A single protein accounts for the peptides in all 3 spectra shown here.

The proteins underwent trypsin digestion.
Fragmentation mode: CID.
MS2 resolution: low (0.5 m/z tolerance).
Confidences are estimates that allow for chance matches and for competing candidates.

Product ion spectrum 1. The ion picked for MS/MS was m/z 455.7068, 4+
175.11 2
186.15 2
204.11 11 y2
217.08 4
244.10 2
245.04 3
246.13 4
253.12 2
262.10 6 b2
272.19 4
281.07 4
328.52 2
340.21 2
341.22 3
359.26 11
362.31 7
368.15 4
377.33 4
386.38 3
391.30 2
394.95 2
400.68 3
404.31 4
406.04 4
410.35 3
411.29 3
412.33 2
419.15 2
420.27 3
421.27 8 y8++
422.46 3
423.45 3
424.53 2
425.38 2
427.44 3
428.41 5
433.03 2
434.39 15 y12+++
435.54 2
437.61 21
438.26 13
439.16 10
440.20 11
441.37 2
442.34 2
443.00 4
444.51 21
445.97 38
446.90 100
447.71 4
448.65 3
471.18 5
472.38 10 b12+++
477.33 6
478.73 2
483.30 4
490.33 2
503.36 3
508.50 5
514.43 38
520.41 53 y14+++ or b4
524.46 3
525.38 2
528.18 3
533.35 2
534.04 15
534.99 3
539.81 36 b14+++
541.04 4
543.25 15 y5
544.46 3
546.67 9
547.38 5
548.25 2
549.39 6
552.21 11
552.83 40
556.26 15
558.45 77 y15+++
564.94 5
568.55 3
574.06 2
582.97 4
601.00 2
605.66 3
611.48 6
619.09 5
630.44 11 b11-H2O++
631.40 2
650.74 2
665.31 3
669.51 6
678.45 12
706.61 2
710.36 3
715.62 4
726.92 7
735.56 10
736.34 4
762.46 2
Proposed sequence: FNEETDKDNALHSDGK (firm)

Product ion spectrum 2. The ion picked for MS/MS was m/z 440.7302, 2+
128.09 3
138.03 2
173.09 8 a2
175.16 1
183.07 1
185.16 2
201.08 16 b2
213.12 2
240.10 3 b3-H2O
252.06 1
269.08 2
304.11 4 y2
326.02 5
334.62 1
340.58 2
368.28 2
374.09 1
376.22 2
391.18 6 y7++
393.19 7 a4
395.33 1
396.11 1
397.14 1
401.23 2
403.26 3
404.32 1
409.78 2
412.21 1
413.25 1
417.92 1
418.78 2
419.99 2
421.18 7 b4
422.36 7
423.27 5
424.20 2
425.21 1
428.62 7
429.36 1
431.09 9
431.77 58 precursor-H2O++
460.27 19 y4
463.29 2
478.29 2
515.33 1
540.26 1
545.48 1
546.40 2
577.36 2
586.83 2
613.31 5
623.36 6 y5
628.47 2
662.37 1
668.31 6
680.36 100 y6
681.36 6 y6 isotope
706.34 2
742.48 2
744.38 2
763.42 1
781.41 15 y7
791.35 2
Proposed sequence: VTGYGVER (firm)

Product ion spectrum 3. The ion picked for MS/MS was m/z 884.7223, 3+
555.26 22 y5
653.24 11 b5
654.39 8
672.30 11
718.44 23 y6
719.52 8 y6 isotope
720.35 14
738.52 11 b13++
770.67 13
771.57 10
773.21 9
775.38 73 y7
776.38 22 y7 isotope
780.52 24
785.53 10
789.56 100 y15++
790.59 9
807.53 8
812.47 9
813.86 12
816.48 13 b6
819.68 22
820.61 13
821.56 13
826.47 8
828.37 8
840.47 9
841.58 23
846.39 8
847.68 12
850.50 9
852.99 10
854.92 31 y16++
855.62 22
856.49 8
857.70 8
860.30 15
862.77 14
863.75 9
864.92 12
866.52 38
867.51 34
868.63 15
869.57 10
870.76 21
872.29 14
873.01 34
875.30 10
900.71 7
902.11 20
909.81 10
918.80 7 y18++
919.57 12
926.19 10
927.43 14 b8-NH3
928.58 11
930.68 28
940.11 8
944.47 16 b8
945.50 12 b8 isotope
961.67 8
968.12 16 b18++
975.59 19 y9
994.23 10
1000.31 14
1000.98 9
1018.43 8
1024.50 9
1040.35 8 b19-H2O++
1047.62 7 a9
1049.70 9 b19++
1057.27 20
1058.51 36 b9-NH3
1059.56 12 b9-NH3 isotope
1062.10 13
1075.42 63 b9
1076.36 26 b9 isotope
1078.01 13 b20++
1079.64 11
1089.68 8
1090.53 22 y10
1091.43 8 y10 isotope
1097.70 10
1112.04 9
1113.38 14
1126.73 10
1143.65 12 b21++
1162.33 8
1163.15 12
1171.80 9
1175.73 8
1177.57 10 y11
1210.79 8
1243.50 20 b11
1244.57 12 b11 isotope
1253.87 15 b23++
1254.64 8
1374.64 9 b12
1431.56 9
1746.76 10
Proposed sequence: YFVNEYGAMPAMTSDSIGYGMGYK (firm)

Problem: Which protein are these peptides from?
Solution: Pyridinium-3,5-bisthiocarboxylic acid mononucleotide nickel insertion protein (larC, A0A1M6FAZ8, Butyrivibrio fibrisolvens).

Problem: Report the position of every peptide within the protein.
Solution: YFVNEYGAMPAMTSDSIGYGMGYK (235-258), FNEETDKDNALHSDGK (280-295), VTGYGVER (433-440).

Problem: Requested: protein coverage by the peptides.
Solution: They cover 48 of 467 residues (10%).